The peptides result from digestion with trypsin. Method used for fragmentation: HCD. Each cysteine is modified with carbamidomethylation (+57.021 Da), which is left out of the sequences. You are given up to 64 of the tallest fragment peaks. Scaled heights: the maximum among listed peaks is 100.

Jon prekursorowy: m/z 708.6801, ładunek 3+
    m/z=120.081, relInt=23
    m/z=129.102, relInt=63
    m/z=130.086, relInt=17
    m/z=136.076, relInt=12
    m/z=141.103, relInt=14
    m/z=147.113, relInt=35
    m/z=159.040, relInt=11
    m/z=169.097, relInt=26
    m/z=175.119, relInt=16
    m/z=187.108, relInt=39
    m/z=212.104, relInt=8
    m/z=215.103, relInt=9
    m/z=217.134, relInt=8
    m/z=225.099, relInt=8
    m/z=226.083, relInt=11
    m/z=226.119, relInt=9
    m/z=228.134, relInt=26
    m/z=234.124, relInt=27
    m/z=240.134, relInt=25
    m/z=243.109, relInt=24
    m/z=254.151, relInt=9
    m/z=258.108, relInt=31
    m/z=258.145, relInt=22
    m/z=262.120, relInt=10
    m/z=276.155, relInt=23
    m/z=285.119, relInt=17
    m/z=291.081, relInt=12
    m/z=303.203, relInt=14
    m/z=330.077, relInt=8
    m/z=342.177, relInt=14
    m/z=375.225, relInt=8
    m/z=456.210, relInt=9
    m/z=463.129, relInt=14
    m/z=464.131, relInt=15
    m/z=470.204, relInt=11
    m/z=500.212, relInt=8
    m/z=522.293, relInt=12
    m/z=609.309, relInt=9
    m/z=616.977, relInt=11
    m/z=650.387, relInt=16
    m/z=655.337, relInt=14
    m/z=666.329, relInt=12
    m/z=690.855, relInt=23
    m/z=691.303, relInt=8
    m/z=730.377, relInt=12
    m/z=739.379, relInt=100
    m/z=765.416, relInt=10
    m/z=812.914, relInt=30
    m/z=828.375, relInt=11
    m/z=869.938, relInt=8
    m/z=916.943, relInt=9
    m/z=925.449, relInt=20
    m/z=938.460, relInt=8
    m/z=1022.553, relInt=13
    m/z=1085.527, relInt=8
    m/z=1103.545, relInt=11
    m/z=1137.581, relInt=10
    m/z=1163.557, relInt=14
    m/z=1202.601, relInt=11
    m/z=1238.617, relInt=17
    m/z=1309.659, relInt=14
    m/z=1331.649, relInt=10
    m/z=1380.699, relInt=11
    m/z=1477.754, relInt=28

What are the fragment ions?
| m/z | ion |
|---|---|
| 739.379 | y13++ |
| 129.102 | y1-H2O |
| 147.113 | y1 |
| 258.108 | b2 |
| 812.914 | y14++ |
| 1477.754 | y13 |
| 234.124 | internal NF-CO |
| 228.134 | internal VQ |
| 169.097 | internal PA |
| 240.134 | internal PAA |
| 243.109 | internal QN |
| 120.081 | imm(F) |
| 690.855 | y12++ |
| 276.155 | y2 |
| 258.145 | y2-H2O |
| 925.449 | y16-NH3++ |
| 130.086 | y1-NH3 |
| 1238.617 | y10 |
| 650.387 | y5 |
| 141.103 | internal PA-CO |
| 655.337 | y11++ |
| 342.177 | internal VQN |
| 1309.659 | y11 |
| 1022.553 | y8 |
| 730.377 | y13-H2O++ |
| 522.293 | y4 |
| 1380.699 | y12 |
| 159.040 | b1 |
| 1137.581 | y9 |
| 765.416 | y6 |
| 262.120 | internal NF |
| 456.210 | internal PAATD |
| 869.938 | y15++ |
| 375.225 | y3 |
| 500.212 | b4 |

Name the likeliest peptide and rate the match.
- (+43.01)-DVQNFPAATDEKDKFVEK - confident, 99%

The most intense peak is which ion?
m/z 739.379 is assigned as y13++, that is, the last 13 residues (PAATDEKDKFVEK), charge 2+.

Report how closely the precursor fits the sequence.
The m/z should be 708.6796 in theory, so the error is +0.6 ppm.

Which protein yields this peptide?
Protein diaphanous homolog 1 (DIAPH1, O60610), residues 1072 to 1089.

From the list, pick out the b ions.
b1, b2 and b4.